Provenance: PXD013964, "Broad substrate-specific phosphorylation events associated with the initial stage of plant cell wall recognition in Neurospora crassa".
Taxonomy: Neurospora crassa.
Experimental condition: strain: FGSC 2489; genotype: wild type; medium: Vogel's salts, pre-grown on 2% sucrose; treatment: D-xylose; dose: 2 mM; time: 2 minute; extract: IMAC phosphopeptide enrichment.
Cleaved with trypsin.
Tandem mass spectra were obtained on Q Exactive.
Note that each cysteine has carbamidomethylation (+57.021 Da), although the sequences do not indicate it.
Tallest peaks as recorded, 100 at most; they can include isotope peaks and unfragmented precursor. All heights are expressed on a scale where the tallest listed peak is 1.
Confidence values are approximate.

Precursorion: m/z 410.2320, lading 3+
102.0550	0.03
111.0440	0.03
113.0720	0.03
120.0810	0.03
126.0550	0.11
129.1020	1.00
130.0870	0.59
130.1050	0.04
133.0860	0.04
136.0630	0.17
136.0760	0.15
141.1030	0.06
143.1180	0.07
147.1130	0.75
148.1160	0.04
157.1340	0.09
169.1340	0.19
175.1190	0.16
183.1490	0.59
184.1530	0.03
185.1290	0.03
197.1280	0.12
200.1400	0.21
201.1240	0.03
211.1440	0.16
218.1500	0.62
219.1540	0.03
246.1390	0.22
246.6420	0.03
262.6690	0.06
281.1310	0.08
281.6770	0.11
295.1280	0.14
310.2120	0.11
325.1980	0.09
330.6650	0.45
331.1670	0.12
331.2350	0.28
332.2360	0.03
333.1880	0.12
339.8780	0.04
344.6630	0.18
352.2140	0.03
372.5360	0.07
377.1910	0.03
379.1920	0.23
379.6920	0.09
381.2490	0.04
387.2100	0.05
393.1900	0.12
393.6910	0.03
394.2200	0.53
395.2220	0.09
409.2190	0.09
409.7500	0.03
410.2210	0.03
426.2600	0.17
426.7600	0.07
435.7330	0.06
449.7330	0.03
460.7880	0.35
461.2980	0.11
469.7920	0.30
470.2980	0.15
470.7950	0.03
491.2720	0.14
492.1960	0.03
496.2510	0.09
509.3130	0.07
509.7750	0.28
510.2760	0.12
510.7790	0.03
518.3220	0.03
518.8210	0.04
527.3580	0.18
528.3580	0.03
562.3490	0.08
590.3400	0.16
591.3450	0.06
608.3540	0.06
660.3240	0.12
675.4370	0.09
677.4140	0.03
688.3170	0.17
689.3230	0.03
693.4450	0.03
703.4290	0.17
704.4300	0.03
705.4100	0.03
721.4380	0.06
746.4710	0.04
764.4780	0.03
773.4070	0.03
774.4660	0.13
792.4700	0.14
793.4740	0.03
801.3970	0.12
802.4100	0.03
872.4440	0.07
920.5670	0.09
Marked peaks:
y1-H2O: 129.1020
y1: 147.1130
y2: 218.1500
a2: 183.1490
y1-NH3: 130.0870
y9-H3PO4(2+): 460.7880
y9(2+): 509.7750
y3: 331.2350
y2-H2O: 200.1400
y5: 527.3580
int(PARS(+79.97)PV): 688.3170
b2: 211.1440
y9(2+) M+1: 510.2760
int(PVL): 310.2120
y9-H3PO4: 920.5670
int(PAR): 325.1980
y10(3+): 372.5360
y10-H3PO4(2+): 509.3130
int(PVLA): 381.2490
y1 M+1: 148.1160
y1-H2O M+1: 130.1050
int(PARS(+79.97)PV) M+1: 689.3230
y2-NH3: 201.1240
y2 M+1: 219.1540
int(PARS(+79.97)): 492.1960
y3 M+1: 332.2360
b8(2+): 449.7330
a2 M+1: 184.1530
y5 M+1: 528.3580
y9(2+) M+2: 510.7790
Possible peptides:
  LPPARS(+79.97)PVLAK (confidence 0.99)
Modifications: phosphorylation on S6
Elemental formula: C53H94N15O16P
Monoisotopic mass: 1227.6741 Da
Precursor error: +0.1 ppm
Share of listed intensity explained: 47%
Bond coverage: 6 of 10
Protein match: Transcriptional regulatory protein DEP1 (NCU09130, Q7S2L8)